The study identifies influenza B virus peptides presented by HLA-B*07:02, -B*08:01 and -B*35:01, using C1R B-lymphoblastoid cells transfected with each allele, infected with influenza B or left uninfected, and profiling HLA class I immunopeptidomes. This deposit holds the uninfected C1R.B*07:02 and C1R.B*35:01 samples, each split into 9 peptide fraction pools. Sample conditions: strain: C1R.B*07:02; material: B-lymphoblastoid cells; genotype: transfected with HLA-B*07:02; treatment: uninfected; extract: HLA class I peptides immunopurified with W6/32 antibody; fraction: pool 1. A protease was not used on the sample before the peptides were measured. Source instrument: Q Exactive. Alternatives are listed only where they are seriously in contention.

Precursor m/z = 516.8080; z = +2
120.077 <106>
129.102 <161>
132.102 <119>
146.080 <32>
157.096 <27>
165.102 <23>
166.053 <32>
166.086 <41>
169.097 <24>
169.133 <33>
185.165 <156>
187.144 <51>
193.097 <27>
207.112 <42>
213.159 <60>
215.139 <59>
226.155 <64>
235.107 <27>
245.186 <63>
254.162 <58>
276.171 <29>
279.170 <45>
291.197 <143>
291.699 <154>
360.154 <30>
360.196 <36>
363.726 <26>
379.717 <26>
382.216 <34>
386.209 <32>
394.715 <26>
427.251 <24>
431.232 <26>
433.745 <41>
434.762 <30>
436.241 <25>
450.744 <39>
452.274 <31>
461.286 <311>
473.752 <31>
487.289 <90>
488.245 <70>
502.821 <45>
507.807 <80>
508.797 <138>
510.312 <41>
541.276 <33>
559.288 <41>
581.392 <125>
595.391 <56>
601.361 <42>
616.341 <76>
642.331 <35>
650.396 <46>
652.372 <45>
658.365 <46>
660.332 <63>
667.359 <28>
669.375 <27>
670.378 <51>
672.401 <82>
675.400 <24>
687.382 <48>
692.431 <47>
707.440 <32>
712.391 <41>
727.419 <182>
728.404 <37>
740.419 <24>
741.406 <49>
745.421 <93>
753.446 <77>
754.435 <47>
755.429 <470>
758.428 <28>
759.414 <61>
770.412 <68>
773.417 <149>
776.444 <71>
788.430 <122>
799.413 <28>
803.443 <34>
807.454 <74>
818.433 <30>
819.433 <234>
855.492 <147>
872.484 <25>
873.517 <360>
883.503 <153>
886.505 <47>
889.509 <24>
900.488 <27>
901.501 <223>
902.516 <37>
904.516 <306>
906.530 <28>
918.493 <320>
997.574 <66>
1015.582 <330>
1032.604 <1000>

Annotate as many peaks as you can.
132.102: y(1) | 245.186: y(2) | 692.431: y(6) | 807.454: y(7) | 904.516: y(8) | 226.155: b(2) | 488.245: b(4) | 616.341: b(5) | 687.382: b(6) | 788.430: b(7) | 394.715: b(7)^2 | 901.501: b(8) | 675.400: y(6)-NH3 | 886.505: y(8)-H2O | 669.375: b(6)-H2O | 770.412: b(7)-H2O | 386.209: b(7)-NH3^2 | 883.503: b(8)-H2O | 873.517: a(8) | 507.807: p-H2O^2 | 1032.604: p

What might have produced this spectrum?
{"KPDFKATLL": "99%"}